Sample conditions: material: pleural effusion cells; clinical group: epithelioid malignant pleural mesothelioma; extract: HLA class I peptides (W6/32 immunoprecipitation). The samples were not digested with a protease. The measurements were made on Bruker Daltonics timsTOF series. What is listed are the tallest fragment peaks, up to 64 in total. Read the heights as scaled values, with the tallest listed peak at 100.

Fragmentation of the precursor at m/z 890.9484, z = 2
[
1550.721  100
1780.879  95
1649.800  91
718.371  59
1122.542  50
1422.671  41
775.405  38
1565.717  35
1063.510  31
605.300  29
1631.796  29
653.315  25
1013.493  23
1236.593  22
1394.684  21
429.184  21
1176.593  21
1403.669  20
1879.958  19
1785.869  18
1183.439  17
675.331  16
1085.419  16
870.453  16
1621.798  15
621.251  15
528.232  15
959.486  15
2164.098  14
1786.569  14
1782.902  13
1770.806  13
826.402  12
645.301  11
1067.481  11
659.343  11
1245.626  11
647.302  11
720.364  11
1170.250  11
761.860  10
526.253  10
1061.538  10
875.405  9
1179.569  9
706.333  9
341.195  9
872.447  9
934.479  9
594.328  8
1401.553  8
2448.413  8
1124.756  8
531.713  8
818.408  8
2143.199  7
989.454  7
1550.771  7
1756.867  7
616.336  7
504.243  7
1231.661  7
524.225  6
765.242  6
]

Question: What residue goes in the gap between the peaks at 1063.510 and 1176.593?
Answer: For a gap of 113.083, the match is leucine or isoleucine (L/I), with residue mass 113.084.

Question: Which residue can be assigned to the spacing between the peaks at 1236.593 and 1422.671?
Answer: For a gap of 186.078, the match is tryptophan (W), with residue mass 186.079.

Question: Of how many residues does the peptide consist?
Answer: The peptide is 16 residues long.

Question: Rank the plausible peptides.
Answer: FVRSDLGPSYGGWQVL
Probability: 0.99

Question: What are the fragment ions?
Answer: y6 at 659.343; y10 at 1063.510; y11 at 1176.593; b5 at 605.300; b6 at 718.371; b7 at 775.405; b8 at 872.447; b9 at 959.486; b10 at 1122.542; b11 at 1179.569; b12 at 1236.593; b13 at 1422.671; b14 at 1550.721; b15 at 1649.800; y9-17 at 989.454; b15-18 at 1631.796; a13 at 1394.684; a15 at 1621.798; precursor at 1780.879; GGWQ internal at 429.184

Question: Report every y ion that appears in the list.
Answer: y6, y10 and y11.

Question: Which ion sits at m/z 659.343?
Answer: The signal at m/z 659.343 corresponds to y6, namely the last 6 residues (GGWQVL), charge 1+.

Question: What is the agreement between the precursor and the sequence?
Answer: That is an error of -6.8 ppm, since the calculated m/z is 890.9545.

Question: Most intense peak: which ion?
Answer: The peak at m/z 1550.721 comes from b14, that is, the first 14 residues (FVRSDLGPSYGGWQ), charge 1+.